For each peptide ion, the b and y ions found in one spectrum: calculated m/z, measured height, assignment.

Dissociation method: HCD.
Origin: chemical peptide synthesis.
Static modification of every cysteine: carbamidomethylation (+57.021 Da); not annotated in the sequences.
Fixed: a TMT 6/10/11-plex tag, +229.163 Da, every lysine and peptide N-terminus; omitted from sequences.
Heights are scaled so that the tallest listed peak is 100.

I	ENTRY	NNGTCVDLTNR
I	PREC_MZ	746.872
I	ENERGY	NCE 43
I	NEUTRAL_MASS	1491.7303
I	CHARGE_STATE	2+
ProductMz & Intensity & annotation \\
175.119 & 100 & y1 \\
289.162 & 11 & y2 \\
344.213 & 39 & b1 \\
359.198 & 8 & y6(2+) \\
390.210 & 14 & y3 \\
458.256 & 16 & b2 \\
503.294 & 91 & y4 \\
515.278 & 11 & b3 \\
616.325 & 26 & b4 \\
618.321 & 7 & y5 \\
717.389 & 9 & y6 \\
776.356 & 15 & b5 \\
875.424 & 7 & b6 \\
990.451 & 41 & b7 \\
1149.532 & 7 & y10 \\

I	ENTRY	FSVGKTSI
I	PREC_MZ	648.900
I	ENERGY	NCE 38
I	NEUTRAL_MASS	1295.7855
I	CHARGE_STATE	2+
ProductMz & Intensity & annotation \\
377.239 & 100 & b1 \\
464.271 & 75 & b2 \\
489.313 & 38 & b5(2+) \\
539.837 & 50 & b6(2+) \\
563.339 & 50 & b3 \\
583.353 & 50 & b7(2+) \\
620.361 & 25 & b4 \\
677.440 & 25 & y4 \\
734.461 & 75 & y5 \\
833.529 & 38 & y6 \\
920.561 & 100 & y7 \\

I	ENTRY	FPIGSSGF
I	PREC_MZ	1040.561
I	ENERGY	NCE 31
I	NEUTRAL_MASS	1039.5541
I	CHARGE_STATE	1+
ProductMz & Intensity & annotation \\
223.108 & 2 & y2 \\
310.140 & 5 & y3 \\
377.239 & 100 & b1 \\
397.172 & 1 & y4 \\
454.193 & 8 & y5 \\
474.291 & 17 & b2 \\
567.277 & 5 & y6 \\
587.375 & 29 & b3 \\
644.397 & 18 & b4 \\
664.330 & 74 & y7 \\
731.429 & 17 & b5 \\
818.461 & 11 & b6 \\
875.482 & 7 & b7 \\

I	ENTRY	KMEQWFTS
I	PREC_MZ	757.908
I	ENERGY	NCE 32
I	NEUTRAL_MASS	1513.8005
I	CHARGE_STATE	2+
ProductMz & Intensity & annotation \\
207.098 & 9 & y2 \\
354.166 & 2 & y3 \\
488.289 & 84 & b4(2+) \\
581.328 & 100 & b5(2+) \\
587.428 & 7 & b1 \\
654.862 & 73 & b6(2+) \\
705.386 & 29 & b7(2+) \\
847.511 & 8 & b3 \\
975.570 & 14 & b4 \\
1161.649 & 5 & b5 \\
1308.718 & 2 & b6 \\

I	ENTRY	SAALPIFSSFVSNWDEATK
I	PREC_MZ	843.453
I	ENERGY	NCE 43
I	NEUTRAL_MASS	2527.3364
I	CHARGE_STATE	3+
ProductMz & Intensity & annotation \\
317.202 & 5 & b1 \\
376.276 & 22 & y1 \\
388.239 & 11 & b2 \\
459.276 & 51 & b3 \\
477.323 & 22 & y2 \\
548.361 & 14 & y3 \\
572.361 & 100 & b4 \\
669.413 & 6 & b5 \\
677.403 & 13 & y4 \\
782.497 & 38 & b6 \\
792.430 & 14 & y5 \\
929.566 & 3 & b7 \\
978.509 & 3 & y6 \\
1103.630 & 2 & b9 \\
1179.584 & 3 & y8 \\

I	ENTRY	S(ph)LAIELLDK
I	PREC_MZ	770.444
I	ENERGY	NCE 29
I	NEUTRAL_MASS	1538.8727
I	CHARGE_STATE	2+
ProductMz & Intensity & annotation \\
376.276 & 100 & y1 \\
397.169 & 30 & b1 \\
491.303 & 23 & y2 \\
510.253 & 17 & b2 \\
581.290 & 23 & b3 \\
604.387 & 19 & y3 \\
694.374 & 26 & b4 \\
717.471 & 27 & y4 \\
823.416 & 16 & b5 \\
846.513 & 32 & y5 \\
936.500 & 7 & b6 \\
959.597 & 15 & y6 \\
1030.635 & 14 & y7 \\
1049.584 & 5 & b7 \\
1143.719 & 15 & y8 \\
1164.611 & 14 & b8 \\

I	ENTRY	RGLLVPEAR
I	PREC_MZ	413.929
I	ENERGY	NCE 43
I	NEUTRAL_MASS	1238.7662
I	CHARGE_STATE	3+
ProductMz & Intensity & annotation \\
175.119 & 85 & y1 \\
193.639 & 17 & b1(2+) \\
222.150 & 33 & b2(2+) \\
236.629 & 21 & y4(2+) \\
246.156 & 82 & y2 \\
278.692 & 32 & b3(2+) \\
335.234 & 42 & b4(2+) \\
375.199 & 33 & y3 \\
384.768 & 41 & b5(2+) \\
386.271 & 8 & b1 \\
433.295 & 8 & b6(2+) \\
443.293 & 6 & b2 \\
472.251 & 100 & y4 \\
497.816 & 7 & b7(2+) \\
556.377 & 20 & b3 \\
571.320 & 12 & y5 \\
669.461 & 22 & b4 \\
684.404 & 4 & y6 \\
768.529 & 7 & b5 \\
797.488 & 1 & y7 \\
854.509 & 4 & y8 \\